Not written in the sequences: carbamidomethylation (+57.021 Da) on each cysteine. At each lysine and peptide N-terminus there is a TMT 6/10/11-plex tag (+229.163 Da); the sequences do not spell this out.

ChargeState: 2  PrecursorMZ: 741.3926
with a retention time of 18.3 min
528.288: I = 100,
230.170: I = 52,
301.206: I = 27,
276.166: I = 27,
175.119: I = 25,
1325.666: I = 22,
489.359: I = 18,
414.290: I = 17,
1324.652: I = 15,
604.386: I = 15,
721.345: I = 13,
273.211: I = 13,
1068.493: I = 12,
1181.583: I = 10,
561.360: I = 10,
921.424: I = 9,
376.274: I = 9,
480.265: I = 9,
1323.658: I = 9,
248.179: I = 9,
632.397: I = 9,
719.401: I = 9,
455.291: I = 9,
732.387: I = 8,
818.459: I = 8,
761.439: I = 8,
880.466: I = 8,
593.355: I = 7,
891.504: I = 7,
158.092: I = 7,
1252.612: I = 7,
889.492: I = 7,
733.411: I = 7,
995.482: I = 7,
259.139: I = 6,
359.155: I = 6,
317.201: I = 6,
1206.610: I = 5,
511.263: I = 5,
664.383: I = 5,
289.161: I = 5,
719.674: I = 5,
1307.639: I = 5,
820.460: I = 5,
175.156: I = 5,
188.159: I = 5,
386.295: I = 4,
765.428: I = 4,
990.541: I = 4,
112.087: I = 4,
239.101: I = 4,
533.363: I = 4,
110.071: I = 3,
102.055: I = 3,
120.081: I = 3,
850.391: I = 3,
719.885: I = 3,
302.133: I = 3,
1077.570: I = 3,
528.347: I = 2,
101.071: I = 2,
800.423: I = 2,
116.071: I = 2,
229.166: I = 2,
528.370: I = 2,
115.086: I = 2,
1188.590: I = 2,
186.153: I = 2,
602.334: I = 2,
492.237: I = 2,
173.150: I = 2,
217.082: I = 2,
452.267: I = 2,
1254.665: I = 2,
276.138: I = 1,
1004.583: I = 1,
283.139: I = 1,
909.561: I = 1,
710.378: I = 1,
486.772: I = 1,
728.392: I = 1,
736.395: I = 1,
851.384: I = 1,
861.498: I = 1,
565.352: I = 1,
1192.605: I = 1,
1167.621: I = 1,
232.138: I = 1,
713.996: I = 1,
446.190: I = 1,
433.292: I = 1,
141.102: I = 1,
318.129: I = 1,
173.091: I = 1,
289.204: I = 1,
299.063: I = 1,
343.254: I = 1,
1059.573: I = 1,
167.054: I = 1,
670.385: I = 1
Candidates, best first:
- ALFAEGATSETR, 0.99
Modifications: only the fixed ones
Formula: C61[13C]4H105N16[15N]O22
Monoisotopic mass: 1480.7725 Da
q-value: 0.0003
Protein's organism: Qipengyuania flava
Stretches of unproven order: none
Ion assignments: y1 at 175.119 | y2 at 276.166 | y4 at 492.237 | y7 at 721.345 | y8 at 850.391 | y9 at 921.424 | y10 at 1068.493 | y11 at 1181.583 | b1 at 301.206 | b2 at 414.290 | b3 at 561.360 | b4 at 632.397 | b5 at 761.439 | b6 at 818.459 | b7 at 889.492 | b8 at 990.541 | b9 at 1077.570 | b10 at 1206.610 | y1-NH3 at 158.092 | y2-NH3 at 259.139 | b9-H2O at 1059.573 | b10-H2O at 1188.590 | a1 at 273.211 | a2 at 386.295 | a3 at 533.363 | a7 at 861.498 | precursor-H2O++ at 732.387 | internal TSE at 318.129 | internal EGAT at 359.155 | imm(E) at 102.055 | imm(R-NH3) at 112.087 | imm(F) at 120.081 | intact tag at 230.170

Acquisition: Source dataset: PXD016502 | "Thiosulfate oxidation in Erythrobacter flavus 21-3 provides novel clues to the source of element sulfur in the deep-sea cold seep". The analysed material came from Qipengyuania flava. Experimental condition: strain: 21-3; genome: CP032228; material: cells; genotype: wild type; medium: 2216E marine broth in artificial seawater. The digest was prepared with trypsin. Instrument: Q Exactive Plus, HCD.